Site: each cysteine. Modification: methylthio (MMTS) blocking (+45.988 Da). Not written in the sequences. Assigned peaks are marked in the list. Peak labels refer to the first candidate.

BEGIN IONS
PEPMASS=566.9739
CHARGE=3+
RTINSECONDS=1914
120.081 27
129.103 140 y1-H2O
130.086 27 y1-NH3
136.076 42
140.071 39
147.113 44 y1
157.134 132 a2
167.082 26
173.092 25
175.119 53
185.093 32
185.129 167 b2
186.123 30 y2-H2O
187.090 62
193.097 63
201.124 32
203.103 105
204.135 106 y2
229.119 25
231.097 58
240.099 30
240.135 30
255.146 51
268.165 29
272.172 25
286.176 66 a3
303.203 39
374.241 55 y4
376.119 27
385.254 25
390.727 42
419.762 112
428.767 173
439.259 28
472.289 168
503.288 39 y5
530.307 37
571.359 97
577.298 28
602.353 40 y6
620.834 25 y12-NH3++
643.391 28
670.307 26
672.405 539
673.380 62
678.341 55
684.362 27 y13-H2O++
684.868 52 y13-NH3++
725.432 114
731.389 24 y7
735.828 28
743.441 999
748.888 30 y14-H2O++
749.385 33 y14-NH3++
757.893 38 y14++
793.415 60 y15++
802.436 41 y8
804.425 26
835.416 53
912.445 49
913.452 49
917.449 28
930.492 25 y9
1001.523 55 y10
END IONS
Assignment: IAEQQKAQAEVEGLGK (prob. 0.99)
PTMs: none; Formula: C72H123N21O26; Calculated monoisotopic mass: 1697.8948 Da; Precursor mass error: +3.0 ppm; Explained intensity: 26%; Backbone bonds with an ion: 11 of 15; Source protein: Plectin (Plec, Q9QXS1)

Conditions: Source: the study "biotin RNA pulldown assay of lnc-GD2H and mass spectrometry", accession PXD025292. Biological source: Mus musculus. Recorded for this sample: strain: C2C12; material: myoblast cell protein extract; treatment: biotinylated lnc-GD2H RNA pulldown; extract: streptavidin RNA pulldown, excised gel band. The peptides result from digestion with trypsin. The data come from Q Exactive.